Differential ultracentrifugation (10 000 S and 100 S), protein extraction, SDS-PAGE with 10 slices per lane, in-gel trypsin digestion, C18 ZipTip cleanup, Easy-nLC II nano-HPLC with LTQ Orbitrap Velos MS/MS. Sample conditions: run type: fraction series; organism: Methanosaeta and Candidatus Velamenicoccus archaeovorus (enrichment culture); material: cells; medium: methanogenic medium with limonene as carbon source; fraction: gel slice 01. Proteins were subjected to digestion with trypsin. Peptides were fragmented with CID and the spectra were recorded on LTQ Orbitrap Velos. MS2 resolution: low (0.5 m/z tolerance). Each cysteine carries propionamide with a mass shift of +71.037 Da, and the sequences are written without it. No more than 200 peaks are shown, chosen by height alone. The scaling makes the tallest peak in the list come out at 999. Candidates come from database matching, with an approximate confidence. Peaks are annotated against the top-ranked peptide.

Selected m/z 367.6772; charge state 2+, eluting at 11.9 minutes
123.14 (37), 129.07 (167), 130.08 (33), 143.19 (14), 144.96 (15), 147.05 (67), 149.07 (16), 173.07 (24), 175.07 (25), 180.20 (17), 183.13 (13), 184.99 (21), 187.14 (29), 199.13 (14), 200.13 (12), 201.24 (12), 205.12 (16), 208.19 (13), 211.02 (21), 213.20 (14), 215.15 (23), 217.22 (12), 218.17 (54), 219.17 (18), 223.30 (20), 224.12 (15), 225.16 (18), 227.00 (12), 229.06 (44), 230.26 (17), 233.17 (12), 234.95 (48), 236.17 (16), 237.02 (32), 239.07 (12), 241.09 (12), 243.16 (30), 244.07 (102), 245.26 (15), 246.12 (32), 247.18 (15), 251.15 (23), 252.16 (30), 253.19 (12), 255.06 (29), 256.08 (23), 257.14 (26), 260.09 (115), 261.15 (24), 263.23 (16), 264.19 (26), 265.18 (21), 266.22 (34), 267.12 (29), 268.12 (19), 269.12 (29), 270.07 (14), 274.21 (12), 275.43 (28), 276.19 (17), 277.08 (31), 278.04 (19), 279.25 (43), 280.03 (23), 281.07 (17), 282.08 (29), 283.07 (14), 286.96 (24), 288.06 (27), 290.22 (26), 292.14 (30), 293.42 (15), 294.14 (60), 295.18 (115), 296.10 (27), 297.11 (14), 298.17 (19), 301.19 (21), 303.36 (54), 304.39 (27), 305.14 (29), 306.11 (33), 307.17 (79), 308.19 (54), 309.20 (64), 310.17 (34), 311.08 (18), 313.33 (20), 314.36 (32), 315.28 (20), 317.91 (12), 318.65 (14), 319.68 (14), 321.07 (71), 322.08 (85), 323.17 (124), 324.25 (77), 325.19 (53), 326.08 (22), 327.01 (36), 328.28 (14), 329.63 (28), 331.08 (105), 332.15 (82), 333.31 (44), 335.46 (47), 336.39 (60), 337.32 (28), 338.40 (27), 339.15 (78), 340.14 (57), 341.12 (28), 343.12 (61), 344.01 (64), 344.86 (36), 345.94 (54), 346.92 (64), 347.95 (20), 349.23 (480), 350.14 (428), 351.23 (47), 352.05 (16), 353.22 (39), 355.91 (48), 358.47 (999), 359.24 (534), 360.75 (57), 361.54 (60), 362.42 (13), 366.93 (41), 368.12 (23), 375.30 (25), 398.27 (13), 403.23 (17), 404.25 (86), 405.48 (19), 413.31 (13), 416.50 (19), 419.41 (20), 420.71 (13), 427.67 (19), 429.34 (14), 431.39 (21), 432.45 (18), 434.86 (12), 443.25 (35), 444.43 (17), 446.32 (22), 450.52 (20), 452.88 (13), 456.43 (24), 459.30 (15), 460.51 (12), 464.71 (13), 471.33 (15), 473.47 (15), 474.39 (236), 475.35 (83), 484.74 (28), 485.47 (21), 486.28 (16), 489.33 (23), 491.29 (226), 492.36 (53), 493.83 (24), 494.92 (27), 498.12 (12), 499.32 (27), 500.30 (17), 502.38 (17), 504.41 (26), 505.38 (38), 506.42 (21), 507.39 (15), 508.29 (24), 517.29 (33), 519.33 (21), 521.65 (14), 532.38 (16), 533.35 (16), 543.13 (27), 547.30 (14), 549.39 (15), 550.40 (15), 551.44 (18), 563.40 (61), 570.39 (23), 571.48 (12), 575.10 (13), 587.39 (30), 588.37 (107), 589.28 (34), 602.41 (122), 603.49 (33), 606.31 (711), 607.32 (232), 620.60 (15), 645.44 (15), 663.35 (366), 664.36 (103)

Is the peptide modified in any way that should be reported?
No modification to report.

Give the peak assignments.
b2 at 129.07 | y2 at 218.17 | b3 at 244.07 | y6-H2O 2+ at 323.17 | b4 at 331.08 | p-H2O 2+ at 358.47 | y3 at 404.25 | y4 at 491.29 | y4 isotope at 492.36 | b5 at 517.29 | b6 or y5-H2O at 588.37 | y5 at 606.31 | y5 isotope at 607.32 | y6 at 663.35 | y6 isotope at 664.36

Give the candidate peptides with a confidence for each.
AGDSWAK
P(correct): 0.99

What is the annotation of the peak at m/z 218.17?
The peak at m/z 218.17 is the ion y2, which here means the last 2 residues (AK), charge 1+.

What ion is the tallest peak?
m/z 358.47 is due to p-H2O 2+, that is, the whole peptide after loss of water.